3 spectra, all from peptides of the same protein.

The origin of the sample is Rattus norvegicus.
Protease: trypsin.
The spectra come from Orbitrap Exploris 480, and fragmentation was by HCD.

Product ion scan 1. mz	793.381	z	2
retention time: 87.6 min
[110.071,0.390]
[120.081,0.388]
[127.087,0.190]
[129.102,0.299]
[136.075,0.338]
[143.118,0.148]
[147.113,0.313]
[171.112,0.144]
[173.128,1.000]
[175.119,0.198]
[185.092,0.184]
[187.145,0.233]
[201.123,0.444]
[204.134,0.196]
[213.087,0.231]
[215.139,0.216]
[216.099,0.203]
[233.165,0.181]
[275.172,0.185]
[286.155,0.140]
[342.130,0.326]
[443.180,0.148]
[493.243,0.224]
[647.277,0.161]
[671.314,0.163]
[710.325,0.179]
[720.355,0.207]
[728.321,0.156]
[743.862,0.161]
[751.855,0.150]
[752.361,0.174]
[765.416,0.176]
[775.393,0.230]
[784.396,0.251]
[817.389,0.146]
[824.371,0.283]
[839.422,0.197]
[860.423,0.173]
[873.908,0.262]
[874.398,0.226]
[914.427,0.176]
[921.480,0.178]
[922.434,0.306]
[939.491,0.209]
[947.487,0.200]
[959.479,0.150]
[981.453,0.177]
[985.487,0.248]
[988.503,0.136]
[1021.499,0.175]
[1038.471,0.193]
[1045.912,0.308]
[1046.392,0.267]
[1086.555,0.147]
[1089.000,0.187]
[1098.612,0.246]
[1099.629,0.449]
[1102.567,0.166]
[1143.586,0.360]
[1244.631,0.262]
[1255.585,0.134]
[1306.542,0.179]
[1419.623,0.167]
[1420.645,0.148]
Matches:
* DPETGFYM(+15.99)LQLAGK, very high
Annotated peaks:
* 120.081 = imm F
* 129.102 = y1-18
* 136.075 = imm Y
* 147.113 = y1
* 185.092 = a2
* 204.134 = y2
* 213.087 = b2
* 275.172 = y3
* 342.130 = b3
* 443.180 = b4
* 939.491 = y8
* 1086.555 = y9
* 1143.586 = y10
* 1244.631 = y11

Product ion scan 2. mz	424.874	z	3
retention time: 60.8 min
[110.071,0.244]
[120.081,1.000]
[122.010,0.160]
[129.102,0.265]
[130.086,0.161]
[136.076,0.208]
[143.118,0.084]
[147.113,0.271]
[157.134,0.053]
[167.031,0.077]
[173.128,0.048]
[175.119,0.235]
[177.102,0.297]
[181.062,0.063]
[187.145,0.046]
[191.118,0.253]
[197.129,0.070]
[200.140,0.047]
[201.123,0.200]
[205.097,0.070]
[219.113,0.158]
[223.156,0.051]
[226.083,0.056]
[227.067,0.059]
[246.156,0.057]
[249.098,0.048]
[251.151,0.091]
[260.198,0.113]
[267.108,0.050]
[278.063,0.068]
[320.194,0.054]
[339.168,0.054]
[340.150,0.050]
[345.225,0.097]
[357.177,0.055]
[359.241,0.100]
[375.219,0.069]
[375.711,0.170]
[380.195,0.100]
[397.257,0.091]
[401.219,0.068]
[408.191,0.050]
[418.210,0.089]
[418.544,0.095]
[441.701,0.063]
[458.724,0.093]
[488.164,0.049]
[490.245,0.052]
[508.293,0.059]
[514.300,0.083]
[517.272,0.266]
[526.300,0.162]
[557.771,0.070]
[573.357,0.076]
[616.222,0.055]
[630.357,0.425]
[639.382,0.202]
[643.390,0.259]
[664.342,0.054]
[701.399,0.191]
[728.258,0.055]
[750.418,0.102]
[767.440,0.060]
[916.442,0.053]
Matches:
* QDLC(+45.99)QLEHIK, very high
Annotated peaks:
* 110.071 = imm H
* 129.102 = y1-18
* 130.086 = y1-17
* 147.113 = y1
* 226.083 = b2-18
* 227.067 = b2-17
* 260.198 = y2
* 320.194 = y5^2+
* 339.168 = b3-18
* 340.150 = b3-17
* 357.177 = b3
* 375.219 = y6-18^2+
* 375.711 = y6-17^2+
* 380.195 = internal-LEH
* 397.257 = y3
* 458.724 = y7^2+
* 488.164 = b4-18
* 508.293 = y4-18
* 526.300 = y4
* 616.222 = b5-18
* 639.382 = y5
* 750.418 = y6-17
* 767.440 = y6
* 916.442 = y7

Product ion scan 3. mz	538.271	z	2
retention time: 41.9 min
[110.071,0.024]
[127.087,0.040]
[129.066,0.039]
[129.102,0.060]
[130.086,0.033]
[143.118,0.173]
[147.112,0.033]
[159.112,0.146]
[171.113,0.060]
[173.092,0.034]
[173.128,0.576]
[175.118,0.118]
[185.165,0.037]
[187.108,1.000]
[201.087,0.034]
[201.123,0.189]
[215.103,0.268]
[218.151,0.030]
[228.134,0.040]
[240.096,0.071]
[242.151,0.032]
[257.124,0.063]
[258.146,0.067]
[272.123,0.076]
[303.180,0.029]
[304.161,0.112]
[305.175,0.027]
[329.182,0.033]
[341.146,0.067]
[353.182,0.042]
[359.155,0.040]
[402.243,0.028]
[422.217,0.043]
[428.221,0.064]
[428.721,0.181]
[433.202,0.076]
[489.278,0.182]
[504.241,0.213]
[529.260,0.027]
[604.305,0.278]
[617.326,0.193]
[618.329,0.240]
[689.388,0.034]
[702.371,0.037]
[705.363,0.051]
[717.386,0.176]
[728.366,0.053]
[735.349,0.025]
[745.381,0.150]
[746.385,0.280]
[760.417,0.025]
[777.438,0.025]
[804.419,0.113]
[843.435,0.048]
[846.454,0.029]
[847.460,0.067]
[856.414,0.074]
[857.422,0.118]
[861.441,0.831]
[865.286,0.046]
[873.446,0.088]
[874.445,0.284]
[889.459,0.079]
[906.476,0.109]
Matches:
* DVGSLDSVQR, very high
Annotated peaks:
* 173.128 = internal-SL-28
* 175.118 = y1
* 187.108 = a2
* 201.123 = internal-SL
* 215.103 = b2
* 228.134 = internal-VQ
* 258.146 = internal-GSL
* 272.123 = b3
* 303.180 = y2
* 341.146 = b4-18
* 359.155 = b4
* 402.243 = y3
* 422.217 = y8-18^2+
* 489.278 = y4
* 529.260 = parent-18^2+
* 604.305 = y5
* 717.386 = y6
* 804.419 = y7
* 843.435 = y8-18
* 861.441 = y8

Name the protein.
Epiplakin 1 (Eppk1, A0A8I6AHY5).